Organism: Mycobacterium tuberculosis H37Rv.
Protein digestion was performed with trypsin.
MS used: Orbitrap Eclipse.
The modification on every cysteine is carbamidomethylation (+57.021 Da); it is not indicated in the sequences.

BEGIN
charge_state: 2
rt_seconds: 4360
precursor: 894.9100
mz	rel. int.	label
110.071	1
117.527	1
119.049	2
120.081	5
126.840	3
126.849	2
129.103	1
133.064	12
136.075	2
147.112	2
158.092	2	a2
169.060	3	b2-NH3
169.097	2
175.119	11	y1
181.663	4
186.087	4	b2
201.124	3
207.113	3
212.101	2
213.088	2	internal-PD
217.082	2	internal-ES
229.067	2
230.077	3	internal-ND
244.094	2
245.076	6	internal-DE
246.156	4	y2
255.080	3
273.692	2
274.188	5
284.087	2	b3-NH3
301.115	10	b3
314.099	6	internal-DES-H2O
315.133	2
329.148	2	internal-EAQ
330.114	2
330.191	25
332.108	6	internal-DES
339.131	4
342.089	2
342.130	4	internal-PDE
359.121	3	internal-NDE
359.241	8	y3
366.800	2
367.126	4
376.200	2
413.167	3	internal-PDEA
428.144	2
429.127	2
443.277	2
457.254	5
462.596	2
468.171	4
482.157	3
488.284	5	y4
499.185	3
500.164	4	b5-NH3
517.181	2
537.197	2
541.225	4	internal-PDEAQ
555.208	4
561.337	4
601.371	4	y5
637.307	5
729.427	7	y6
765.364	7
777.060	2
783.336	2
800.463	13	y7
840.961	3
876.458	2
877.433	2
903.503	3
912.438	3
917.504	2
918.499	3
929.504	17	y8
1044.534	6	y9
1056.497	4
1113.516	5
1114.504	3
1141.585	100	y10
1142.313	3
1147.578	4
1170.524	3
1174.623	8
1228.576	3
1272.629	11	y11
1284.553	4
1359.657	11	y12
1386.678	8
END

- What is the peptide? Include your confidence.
  1. ANDESMPDEAQLELAR | 99%

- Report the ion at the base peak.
  Assignment for m/z 1141.585: y10, i.e. the last 10 residues (PDEAQLELAR), charge 1+.

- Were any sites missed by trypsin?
  No site was missed.